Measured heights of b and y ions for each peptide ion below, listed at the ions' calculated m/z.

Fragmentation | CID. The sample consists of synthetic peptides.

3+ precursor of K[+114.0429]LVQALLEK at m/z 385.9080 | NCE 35
[356.229, 100] "b2",[573.361, 94] "y5",[351.213, 70] "y6++",[701.419, 69] "y6",[292.182, 66] "b4++",[228.152, 49] "b3++",[455.298, 48] "b3",[502.324, 46] "y4"
[400.747, 38] "y7++",[327.700, 34] "b5++",[654.393, 30] "b5",[251.665, 29] "y4++",[583.356, 22] "b4",[276.155, 20] "y2",[147.113, 19] "y1",[440.784, 18] "b7++"
[287.184, 13] "y5++",[505.306, 11] "b8++",[457.289, 7] "y8++",[195.123, 6] "y3++",[767.477, 3] "b6",[389.239, 2] "y3",[800.488, 2] "y7"

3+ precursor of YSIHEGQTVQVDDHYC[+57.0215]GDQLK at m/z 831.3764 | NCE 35
[931.921, 100] "y16++",[1052.937, 48] "b18++",[739.322, 40] "y12++",[996.442, 40] "y17++",[1064.971, 40] "y18++",[630.288, 38] "b5",[720.334, 29] "y6",[788.857, 26] "y13++"
[805.366, 26] "b14++",[883.398, 26] "y7",[1173.508, 26] "b20++",[568.245, 21] "y9++",[501.246, 19] "b4",[815.368, 19] "b7",[1015.484, 19] "b9",[510.732, 17] "y8++"
[1250.511, 17] "y10",[625.759, 14] "y10++",[1020.457, 14] "y8",[1116.966, 14] "b19++",[1357.638, 14] "b12",[886.897, 12] "b15++",[1143.543, 12] "b10",[388.255, 10] "y3"
[503.282, 10] "y4",[560.304, 10] "y5",[675.293, 10] "y11++",[966.913, 10] "b16++",[1121.513, 10] "y19++",[1472.665, 10] "b13",[458.712, 7] "b8++",[572.275, 7] "b10++"
[621.809, 7] "b11++",[687.310, 7] "b6",[736.836, 7] "b13++",[903.410, 7] "y15++",[916.416, 7] "b8",[1135.484, 7] "y9",[1165.029, 7] "y20++",[1242.611, 7] "b11"
[280.656, 5] "y5++",[315.648, 5] "b5++",[344.158, 5] "b6++",[442.203, 5] "y7++",[508.246, 5] "b9++",[839.380, 5] "y14++",[995.423, 5] "b17++",[1349.579, 5] "y11"
[1477.638, 5] "y12",[251.103, 2] "b2",[408.188, 2] "b7++"

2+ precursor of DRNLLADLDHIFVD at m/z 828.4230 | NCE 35
[761.904, 100] "b13++",[712.370, 97] "b12++",[582.294, 38] "b10++",[638.836, 35] "b11++",[798.410, 18] "b7",[1026.521, 18] "b9",[770.910, 17] "y13++",[630.325, 9] "y5"
[1163.580, 9] "b10",[911.495, 7] "b8",[1276.664, 7] "b11",[683.383, 6] "b6",[858.436, 6] "y7",[612.346, 5] "b5",[745.352, 3] "y6",[973.463, 3] "y8"
[1044.500, 3] "y9",[380.182, 2] "y3",[692.859, 2] "y12++",[499.262, 1] "b4",[1157.584, 1] "y10"

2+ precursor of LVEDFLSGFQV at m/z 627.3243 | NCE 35
[717.382, 100] "b6",[537.267, 80] "y5",[604.298, 38] "b5",[804.414, 25] "b7",[650.351, 22] "y6",[1008.504, 14] "b9",[450.235, 13] "y4",[1136.562, 11] "b10"
[457.229, 9] "b4",[246.145, 8] "y2",[912.446, 4] "y8",[797.419, 3] "y7",[213.160, 2] "b2",[861.435, 2] "b8"

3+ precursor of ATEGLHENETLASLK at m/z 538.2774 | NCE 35
[720.870, 100] "y13++",[656.349, 14] "y12++",[771.394, 9] "y14++",[571.296, 6] "y10++",[632.398, 6] "y6",[418.266, 5] "y4",[491.217, 5] "b9++",[173.092, 4] "b2"
[531.350, 4] "y5",[627.838, 3] "y11++",[633.802, 3] "b12++",[677.318, 3] "b13++",[347.229, 2] "y3",[598.283, 2] "b11++",[438.245, 1] "y8++"

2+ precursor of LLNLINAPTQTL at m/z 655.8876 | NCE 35
[744.389, 100] "y7",[559.309, 84] "y5",[567.386, 82] "b5",[630.346, 67] "y6",[752.466, 53] "b7",[681.429, 44] "b6",[454.302, 22] "b4",[1078.625, 16] "b10"
[857.473, 13] "y8",[341.218, 9] "b3",[233.150, 7] "y2",[970.557, 4] "y9",[950.567, 2] "b9",[1179.673, 2] "b11"

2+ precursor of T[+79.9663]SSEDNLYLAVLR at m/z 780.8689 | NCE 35
[734.456, 100] "y6",[571.393, 81] "y5",[458.309, 75] "y4",[387.271, 70] "y3",[288.203, 52] "y2",[1076.610, 51] "y9",[714.198, 41] "b6",[1273.535, 25] "b11"
[847.540, 23] "y7",[646.846, 20] "y11++",[961.583, 19] "y8",[1174.466, 15] "b10",[1205.652, 14] "y10",[1103.429, 12] "b9",[827.282, 8] "b7",[990.345, 8] "b8"
[1292.684, 8] "y11",[356.085, 7] "b3",[485.128, 7] "b4",[600.155, 7] "b5",[1386.619, 7] "b12",[269.053, 4] "b2",[538.809, 4] "y9++",[690.362, 4] "y12++"
[424.274, 3] "y7++",[603.330, 3] "y10++",[367.732, 1] "y6++"

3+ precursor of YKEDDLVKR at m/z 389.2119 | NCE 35
[437.735, 100] "y7++",[258.187, 68] "y4++",[315.700, 65] "y5++",[382.677, 62] "b6++",[501.783, 49] "y8++",[373.214, 30] "y6++",[303.214, 28] "y2",[402.282, 28] "y3"
[175.119, 21] "y1",[651.262, 19] "b5",[536.235, 17] "b4",[292.166, 16] "b2",[201.645, 8] "y3++",[211.108, 8] "b3++",[326.135, 7] "b5++",[421.208, 7] "b3"
[496.258, 7] "b8++",[432.211, 6] "b7++",[515.366, 4] "y4",[764.346, 4] "b6",[630.393, 2] "y5",[874.463, 2] "y7",[745.420, 1] "y6"

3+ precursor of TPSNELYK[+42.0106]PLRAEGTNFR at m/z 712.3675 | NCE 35
[747.397, 100] "y12++",[803.939, 70] "y13++",[968.997, 66] "y16++",[580.812, 54] "y10++",[925.481, 36] "y15++",[665.865, 34] "y11++",[868.460, 32] "y14++",[706.880, 12] "b12++"
[805.373, 12] "b7",[529.225, 8] "b5",[475.744, 5] "y8++",[594.299, 5] "y5",[642.309, 4] "b6",[771.402, 4] "b13++",[975.478, 4] "b8",[1017.524, 4] "y17++"
[794.379, 3] "y7",[400.183, 2] "b4",[671.362, 2] "b11++",[286.140, 1] "b3",[723.342, 1] "y6",[980.992, 1] "b17++"

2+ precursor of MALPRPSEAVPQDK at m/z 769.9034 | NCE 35
[1052.556, 100] "b10",[487.251, 54] "y4",[668.865, 7] "y12++",[1392.694, 7] "b13",[612.323, 6] "y11++",[657.357, 6] "y6",[882.450, 6] "b8",[953.487, 6] "b9"
[262.140, 5] "y2",[1277.667, 5] "b12",[569.323, 3] "b5",[1223.638, 3] "y11",[586.320, 2] "y5",[696.851, 2] "b13++",[753.408, 2] "b7",[970.484, 2] "y9"
[390.198, 1] "y3",[639.337, 1] "b12++",[704.383, 1] "y13++"

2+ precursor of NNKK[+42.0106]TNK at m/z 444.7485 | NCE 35
[387.727, 100] "y6++",[532.309, 90] "y4",[660.404, 82] "y5",[362.203, 42] "y3",[261.156, 29] "y2",[229.093, 26] "b2",[742.384, 26] "b6",[330.706, 23] "y5++"
[147.113, 21] "y1",[628.341, 20] "b5",[527.294, 19] "b4",[357.188, 13] "b3",[774.447, 6] "y6",[371.696, 4] "b6++",[314.674, 3] "b5++",[266.658, 1] "y4++"

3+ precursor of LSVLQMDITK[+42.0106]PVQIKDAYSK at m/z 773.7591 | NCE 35
[889.971, 100] "y15++",[954.001, 85] "y16++",[1010.543, 64] "y17++",[824.451, 37] "y7",[710.396, 34] "y12++",[1060.077, 34] "y18++",[659.872, 30] "y11++",[574.819, 27] "y10++"
[413.276, 15] "b4",[541.334, 15] "b5",[766.938, 14] "y13++",[672.375, 12] "b6",[1001.534, 11] "b9",[1103.593, 8] "y19++",[300.192, 6] "b3",[468.245, 6] "y4"
[711.367, 6] "y6",[1148.631, 6] "y10",[900.486, 5] "b8",[926.516, 4] "b16++",[962.035, 4] "b17++",[412.729, 3] "y7++",[476.759, 3] "y8++",[634.850, 3] "b11++"
[787.402, 3] "b7",[1367.760, 3] "b12",[397.208, 2] "y3",[684.384, 2] "b12++",[748.413, 2] "b13++",[1051.578, 2] "y9",[1087.082, 2] "b19++",[1171.639, 2] "b10"
[356.187, 1] "y6++",[583.272, 1] "y5",[586.323, 1] "b10++",[869.003, 1] "b15++",[952.510, 1] "y8",[1268.692, 1] "b11",[1318.737, 1] "y11"

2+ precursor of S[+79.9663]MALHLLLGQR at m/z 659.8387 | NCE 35
[510.819, 100] "y9++",[576.340, 77] "y10++",[586.367, 66] "y5",[699.451, 65] "y6",[836.510, 65] "y7",[360.199, 59] "y3",[473.283, 54] "y4",[475.301, 48] "y8++"
[620.226, 40] "b5",[418.759, 38] "y7++",[370.083, 33] "b3",[949.594, 30] "y8",[483.167, 16] "b4",[959.478, 13] "b8",[1020.631, 13] "y9",[733.310, 12] "b6"
[846.394, 12] "b7",[299.046, 9] "b2",[423.701, 9] "b7++",[572.783, 9] "b10++",[303.178, 8] "y2",[1144.558, 6] "b10",[480.243, 4] "b8++",[1016.500, 3] "b9"
[293.687, 2] "y5++"

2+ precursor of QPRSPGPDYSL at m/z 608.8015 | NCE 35
[748.351, 100] "y7",[543.254, 53] "b10++",[219.134, 32] "y2",[382.220, 18] "b3",[469.252, 16] "b4",[594.277, 16] "y5",[835.383, 15] "y8",[499.738, 12] "b9++"
[544.772, 7] "y10++",[312.167, 6] "b6++",[998.469, 4] "b9",[496.246, 3] "y9++",[497.224, 3] "y4",[566.305, 3] "b5",[651.298, 3] "y6",[623.326, 1] "b6"
[991.484, 1] "y9"